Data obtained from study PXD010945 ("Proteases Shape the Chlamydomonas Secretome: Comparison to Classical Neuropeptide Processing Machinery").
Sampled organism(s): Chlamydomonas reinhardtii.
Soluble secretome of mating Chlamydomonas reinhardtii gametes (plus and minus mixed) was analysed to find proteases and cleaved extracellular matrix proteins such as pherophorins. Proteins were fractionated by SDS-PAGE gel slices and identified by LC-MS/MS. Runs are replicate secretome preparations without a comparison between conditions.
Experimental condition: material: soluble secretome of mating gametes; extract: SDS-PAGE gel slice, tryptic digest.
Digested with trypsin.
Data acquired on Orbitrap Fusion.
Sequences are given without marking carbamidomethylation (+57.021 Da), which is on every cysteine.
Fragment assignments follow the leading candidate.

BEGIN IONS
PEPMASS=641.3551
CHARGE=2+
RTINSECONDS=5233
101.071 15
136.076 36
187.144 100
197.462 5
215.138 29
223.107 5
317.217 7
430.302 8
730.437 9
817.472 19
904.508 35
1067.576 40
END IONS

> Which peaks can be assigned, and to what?
y3	317.217
y4	430.302
y7	730.437
y8	817.472
y9	904.508
y10	1067.576
b2	215.138
a2	187.144
Y immonium	136.076

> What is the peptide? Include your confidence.
TLYSSSNVLGLK 99%

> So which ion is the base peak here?
The signal at m/z 187.144 is annotated a2: the first 2 residues (TL), charge 1+, minus CO.

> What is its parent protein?
Coatomer subunit delta (CHLRE_02g089100v5, A8I901), residues 336 to 347.